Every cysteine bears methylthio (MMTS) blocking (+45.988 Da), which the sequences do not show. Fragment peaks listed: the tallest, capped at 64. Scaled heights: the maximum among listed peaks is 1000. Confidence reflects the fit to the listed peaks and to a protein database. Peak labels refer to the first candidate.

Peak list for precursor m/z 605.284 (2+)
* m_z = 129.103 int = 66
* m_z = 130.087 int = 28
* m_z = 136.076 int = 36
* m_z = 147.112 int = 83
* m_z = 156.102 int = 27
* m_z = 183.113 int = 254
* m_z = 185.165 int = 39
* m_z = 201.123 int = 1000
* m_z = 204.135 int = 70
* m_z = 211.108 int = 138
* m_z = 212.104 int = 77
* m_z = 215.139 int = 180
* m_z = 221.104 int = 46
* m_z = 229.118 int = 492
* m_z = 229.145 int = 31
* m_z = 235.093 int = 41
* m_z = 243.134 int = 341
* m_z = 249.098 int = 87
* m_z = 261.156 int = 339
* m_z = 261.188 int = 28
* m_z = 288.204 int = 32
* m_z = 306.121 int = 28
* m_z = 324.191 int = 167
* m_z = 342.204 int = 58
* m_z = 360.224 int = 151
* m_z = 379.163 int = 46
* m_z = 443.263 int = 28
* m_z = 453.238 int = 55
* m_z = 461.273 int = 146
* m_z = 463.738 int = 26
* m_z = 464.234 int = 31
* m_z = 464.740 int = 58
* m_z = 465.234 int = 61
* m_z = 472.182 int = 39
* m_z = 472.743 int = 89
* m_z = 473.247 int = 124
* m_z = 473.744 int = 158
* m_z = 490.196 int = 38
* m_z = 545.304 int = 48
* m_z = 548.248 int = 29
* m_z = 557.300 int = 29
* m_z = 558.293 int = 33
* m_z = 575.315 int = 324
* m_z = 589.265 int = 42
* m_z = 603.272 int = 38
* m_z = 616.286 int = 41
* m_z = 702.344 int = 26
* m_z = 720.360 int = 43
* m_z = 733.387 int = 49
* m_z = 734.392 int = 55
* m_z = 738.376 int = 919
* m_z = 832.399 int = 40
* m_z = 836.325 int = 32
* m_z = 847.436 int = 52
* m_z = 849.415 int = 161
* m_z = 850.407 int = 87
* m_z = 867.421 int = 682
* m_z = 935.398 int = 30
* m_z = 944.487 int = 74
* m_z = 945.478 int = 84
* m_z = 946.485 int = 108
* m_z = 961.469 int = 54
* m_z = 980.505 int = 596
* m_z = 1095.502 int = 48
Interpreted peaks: y1 at 147.112, y9 at 961.469, b2 at 249.098, b3 at 306.121, b6 at 616.286, b8 at 836.325, b9 at 935.398, y1-H2O at 129.103, y1-NH3 at 130.087, a2 at 221.104
Top hit: [-17.0265]-QHGPNVCAVQK
Assignment confidence: highly likely, 90%
Molecular formula: C50H80N16O15S2
Calculated monoisotopic mass: 1208.5430 Da
Intensity explained: 6%
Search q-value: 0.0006
From protein: Transforming growth factor-beta-induced protein ig-h3 (Tgfbi, D4A8G5)
Neutral mass: 1208.553 Da
Probable co-eluting peptide: EVLEYNTVGGK (2+, m/z 604.81): y2 at 204.135, b2 at 229.118, y3 at 261.156, b3 at 342.204, y4 at 360.224, y5 at 461.273, y6 at 575.315, y7 at 738.376, y8 at 867.421, y9 at 980.505

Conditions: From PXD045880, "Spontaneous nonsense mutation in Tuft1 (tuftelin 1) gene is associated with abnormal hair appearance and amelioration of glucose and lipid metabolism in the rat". The biological source of the sample is Rattus norvegicus. Conditions of this sample: strain: BXH6 recombinant inbred; material: liver; genotype: wild type. Protease used: trypsin. Spectra were acquired by HCD fragmentation; the instrument was Orbitrap Exploris 480.